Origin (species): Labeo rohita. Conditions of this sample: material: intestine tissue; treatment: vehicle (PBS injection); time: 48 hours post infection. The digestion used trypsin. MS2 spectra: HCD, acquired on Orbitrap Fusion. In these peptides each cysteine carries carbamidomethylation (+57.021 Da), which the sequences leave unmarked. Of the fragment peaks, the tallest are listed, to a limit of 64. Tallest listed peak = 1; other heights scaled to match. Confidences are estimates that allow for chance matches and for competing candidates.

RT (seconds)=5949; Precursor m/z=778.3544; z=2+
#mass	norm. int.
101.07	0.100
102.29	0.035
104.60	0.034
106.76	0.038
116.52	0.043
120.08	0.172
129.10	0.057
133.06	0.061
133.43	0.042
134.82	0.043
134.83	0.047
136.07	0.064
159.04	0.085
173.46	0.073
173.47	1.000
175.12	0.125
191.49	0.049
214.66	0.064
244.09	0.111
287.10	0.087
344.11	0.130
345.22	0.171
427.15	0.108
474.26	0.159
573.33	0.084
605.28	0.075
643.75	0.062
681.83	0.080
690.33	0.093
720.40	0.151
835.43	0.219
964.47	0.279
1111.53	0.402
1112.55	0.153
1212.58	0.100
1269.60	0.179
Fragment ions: 175.12 [y1], 345.22 [y3], 474.26 [y4], 573.33 [y5], 720.40 [y6], 835.43 [y7], 964.47 [y8], 1111.53 [y9], 1212.58 [y10], 1269.60 [y11], 159.04 [b1], 287.10 [b2], 344.11 [b3], 690.33 [y12-H2O^2], 427.15 [b4-H2O], 101.07 [immonium Q], 120.08 [immonium F]
Best candidate: [Carbamyl]-DQGTFEDFVEGLR - 90%
Mods: carbamylation on the N-terminus | Chemical formula: C67H98N18O25 | Precursor error: -0.5 ppm | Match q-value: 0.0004 | Order not fixed by the main ion series: G11-L12